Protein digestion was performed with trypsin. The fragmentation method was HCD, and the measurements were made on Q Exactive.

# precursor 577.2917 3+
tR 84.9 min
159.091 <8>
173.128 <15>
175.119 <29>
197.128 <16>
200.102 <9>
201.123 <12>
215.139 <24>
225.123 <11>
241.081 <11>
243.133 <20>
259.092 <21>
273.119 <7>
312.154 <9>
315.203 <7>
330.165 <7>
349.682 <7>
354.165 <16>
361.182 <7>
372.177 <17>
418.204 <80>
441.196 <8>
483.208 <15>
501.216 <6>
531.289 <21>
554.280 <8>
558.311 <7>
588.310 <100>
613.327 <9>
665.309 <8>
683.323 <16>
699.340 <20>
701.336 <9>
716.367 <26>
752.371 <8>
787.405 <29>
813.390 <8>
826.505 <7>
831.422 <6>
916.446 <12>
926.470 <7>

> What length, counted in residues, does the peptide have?
Length: 16 residues.

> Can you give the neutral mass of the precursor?
1728.853 Da, obtained as 3 × (m/z − 1.00728).

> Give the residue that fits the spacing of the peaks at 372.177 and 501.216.
The spacing of 129.039 matches glutamate (E), whose residue mass is 129.043.

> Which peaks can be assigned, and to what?
y1 +R 175.12
y3 +AD 361.18
y4 +G 418.20
y5 +I 531.29
y6 +G 588.31
y7 +Q 716.37
y8 +A 787.41
y9 +E 916.45
b2 +EL 243.13
b3 +E 372.18
b4 +E 501.22
b6 +LS 701.34
y2-NH3 273.12
y7-NH3 699.34
y7-H2O(2+) 349.68
b2-H2O 225.12
b3-H2O 354.17
b4-H2O 483.21
b6-H2O 683.32
a2 215.14
LS-CO internal 173.13
AQ internal 200.10
LS internal 201.12
EE-H2O internal 241.08
EE internal 259.09
ELS-H2O internal 312.15
ELS internal 330.17

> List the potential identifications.
ELEELSLEAQGIGADR, very high

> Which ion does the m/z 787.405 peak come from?
m/z 787.405 = y8; the last 8 residues (AQGIGADR), charge 1+.

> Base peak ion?
m/z 588.310 is assigned as y6, that is, the last 6 residues (GIGADR), charge 1+.

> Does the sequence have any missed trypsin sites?
No, none.